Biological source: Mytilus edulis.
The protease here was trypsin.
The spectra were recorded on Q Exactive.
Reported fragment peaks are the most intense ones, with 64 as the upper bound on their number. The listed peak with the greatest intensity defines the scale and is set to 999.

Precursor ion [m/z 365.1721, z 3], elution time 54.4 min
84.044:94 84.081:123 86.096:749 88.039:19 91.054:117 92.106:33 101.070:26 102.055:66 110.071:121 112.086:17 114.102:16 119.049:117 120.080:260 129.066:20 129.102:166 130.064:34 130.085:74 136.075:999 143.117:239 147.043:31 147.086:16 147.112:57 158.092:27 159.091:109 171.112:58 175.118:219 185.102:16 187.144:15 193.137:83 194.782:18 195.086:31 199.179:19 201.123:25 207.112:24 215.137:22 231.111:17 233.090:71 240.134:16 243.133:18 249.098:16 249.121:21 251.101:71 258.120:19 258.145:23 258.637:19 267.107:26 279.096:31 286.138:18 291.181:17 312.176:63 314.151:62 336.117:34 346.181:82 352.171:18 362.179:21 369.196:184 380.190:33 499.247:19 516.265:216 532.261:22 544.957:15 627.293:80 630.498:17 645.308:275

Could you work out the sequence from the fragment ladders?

Precursor record: m/z 365.1721 | charge 3+ | neutral mass 1092.494 Da.

y series, read from the C-terminus, beginning at water plus a proton (19.018):
y1 175.118: +156.100 = R
y2 312.176: +137.058 = H
y3 369.196: +57.020 = G
y4 516.265: +147.069 = F
y5 645.308: +129.043 = E
MH+ minus the last y ion: 448.19 = a stretch of undetermined residues

Stepping through the b ions from the N-terminus, beginning from a proton (1.007):
b2 279.096: +278.089 = a gap consistent with D + Y, or M + M(+15.99)
b3 336.117: +57.021 = G

Given the precursor mass, the b ion at 336.117 and the y ion at 645.308 break bonds that are 113.08 apart: L/I

Putting the steps together: [gap 278.089]GLEFGHR. This is not a full sequence. Mass does not tell L from I, so L stands for either.

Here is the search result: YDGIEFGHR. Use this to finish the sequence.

The gap of 278.089 is YD, calculated 278.090.
Calculated mass 1092.499 Da; observed 1092.494 Da.

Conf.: confident
Peak annotations: imm E-H2O (84.044); imm L/I (86.096); imm D (88.039); imm E (102.055); imm H (110.071); imm R-NH3 (112.086); imm F (120.080); imm Y (136.075); internal GI-CO (143.117); y1-NH3 (158.092); internal GI (171.112); y1 (175.118); y3(2+) (185.102); internal GH (195.086); internal IE-CO (215.137); internal IE (243.133); a2 (251.101); y4(2+) (258.637); b2 (279.096); internal DGI (286.138); y2 (312.176); y5-H2O(2+) (314.151); b3 (336.117); y3-NH3 (352.171); y3 (369.196); y4 (516.265); y5-H2O (627.293); y5 (645.308)